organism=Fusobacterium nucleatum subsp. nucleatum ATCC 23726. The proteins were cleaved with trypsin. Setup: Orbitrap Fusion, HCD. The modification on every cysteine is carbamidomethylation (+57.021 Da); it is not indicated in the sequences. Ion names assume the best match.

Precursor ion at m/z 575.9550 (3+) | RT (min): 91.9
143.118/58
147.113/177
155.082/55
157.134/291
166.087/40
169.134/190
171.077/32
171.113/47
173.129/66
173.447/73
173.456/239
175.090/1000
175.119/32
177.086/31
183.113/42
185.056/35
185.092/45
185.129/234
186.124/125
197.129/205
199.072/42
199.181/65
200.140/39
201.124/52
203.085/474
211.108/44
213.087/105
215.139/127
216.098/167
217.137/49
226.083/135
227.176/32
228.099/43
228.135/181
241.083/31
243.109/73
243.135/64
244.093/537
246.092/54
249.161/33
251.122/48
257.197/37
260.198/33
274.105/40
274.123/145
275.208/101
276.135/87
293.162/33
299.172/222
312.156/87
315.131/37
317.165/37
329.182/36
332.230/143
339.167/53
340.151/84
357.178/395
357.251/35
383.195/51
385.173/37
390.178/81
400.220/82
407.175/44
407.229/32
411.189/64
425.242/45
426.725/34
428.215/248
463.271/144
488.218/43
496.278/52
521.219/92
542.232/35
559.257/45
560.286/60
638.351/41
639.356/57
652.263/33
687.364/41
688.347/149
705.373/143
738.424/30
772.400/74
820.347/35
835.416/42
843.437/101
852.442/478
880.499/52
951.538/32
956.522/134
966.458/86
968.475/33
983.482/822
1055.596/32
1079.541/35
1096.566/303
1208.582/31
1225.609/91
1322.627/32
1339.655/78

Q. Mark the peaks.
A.
147.113,y1 +K
275.208,y2 +K
332.230,y3 +G
463.271,y4 +M
705.373,y6 +QN
852.442,y7 +F
426.725,y7++
983.482,y8 +M
1096.566,y9 +I
1225.609,y10 +E
1339.655,y11 +N
203.085,b2 +AM
274.123,b3 +A
257.197,y2-H2O
560.286,y5-NH3
688.347,y6-NH3
835.416,y7-NH3
966.458,y8-NH3
1079.541,y9-NH3
1208.582,y10-NH3
1322.627,y11-NH3
175.090,a2
157.134,internal AL-CO
185.129,internal AL
186.124,internal GK
200.140,internal LN-CO
215.139,internal EI-CO
216.098,internal NE-CO
226.083,internal NE-H2O
228.135,internal LN
243.109,internal QN
243.135,internal EI
244.093,internal NE
246.092,internal NM
276.135,internal FQ
299.172,internal ALN
317.165,internal MGK
339.167,internal LNE-H2O
357.178,internal LNE
390.178,internal FQN
407.175,internal MFQ
428.215,internal ALNE
488.218,internal NEIM
521.219,internal MFQN

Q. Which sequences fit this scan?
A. AMALNEIMFQNMGKK (99%)

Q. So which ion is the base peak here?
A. That peak, m/z 175.090, is a2: the first 2 residues (AM), charge 1+, minus CO.

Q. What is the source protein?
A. MFS transporter (HMPREF0397_1482, D5RE47), residues 116 to 130.